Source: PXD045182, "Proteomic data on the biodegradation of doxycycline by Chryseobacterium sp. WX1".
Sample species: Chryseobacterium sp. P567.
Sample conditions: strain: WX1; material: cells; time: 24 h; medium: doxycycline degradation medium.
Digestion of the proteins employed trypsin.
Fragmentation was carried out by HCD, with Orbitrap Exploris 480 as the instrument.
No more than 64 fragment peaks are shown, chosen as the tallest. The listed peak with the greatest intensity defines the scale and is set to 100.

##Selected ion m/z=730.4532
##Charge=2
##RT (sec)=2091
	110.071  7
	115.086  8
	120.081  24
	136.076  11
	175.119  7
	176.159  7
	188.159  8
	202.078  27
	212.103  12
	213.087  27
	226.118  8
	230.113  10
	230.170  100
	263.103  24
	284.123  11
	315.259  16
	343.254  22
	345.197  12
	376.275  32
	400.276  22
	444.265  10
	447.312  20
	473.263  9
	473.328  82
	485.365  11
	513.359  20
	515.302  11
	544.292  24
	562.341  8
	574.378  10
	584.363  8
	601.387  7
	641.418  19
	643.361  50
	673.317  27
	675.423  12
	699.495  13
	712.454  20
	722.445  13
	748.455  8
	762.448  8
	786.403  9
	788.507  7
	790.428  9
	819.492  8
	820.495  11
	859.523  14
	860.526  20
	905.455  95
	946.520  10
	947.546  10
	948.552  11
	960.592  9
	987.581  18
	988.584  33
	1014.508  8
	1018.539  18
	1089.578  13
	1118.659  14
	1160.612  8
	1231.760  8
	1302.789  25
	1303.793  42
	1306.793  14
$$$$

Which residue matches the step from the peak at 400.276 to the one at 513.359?
Spacing 113.083 -> leucine or isoleucine (L/I), residue mass 113.084.

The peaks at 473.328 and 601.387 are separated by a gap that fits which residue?
The gap equals 128.059 and corresponds to glutamine (Q), which has a residue mass of 128.059.

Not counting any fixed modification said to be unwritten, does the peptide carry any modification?
Yes, the peptide has a TMT 6/10/11-plex tag on the N-terminus and a TMT 6/10/11-plex tag on K9.

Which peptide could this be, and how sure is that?
[TMT6plex]-LGIQAFQPK[TMT6plex] [0.99]

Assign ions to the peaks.
* 120.081 = immonium F
* 230.170 = intact tag
* 315.259 = a1
* 343.254 = b1
* 376.275 = y1
* 400.276 = b2
* 473.328 = y2
* 485.365 = a3
* 513.359 = b3
* 584.363 = y3-NH3
* 601.387 = y3
* 641.418 = b4
* 712.454 = b5
* 748.455 = y4
* 819.492 = y5
* 859.523 = b6
* 947.546 = y6
* 948.552 = y6 iso1
* 987.581 = b7

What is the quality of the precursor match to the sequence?
The theoretical value, m/z 730.4555, yields a relative error of -3.1 ppm.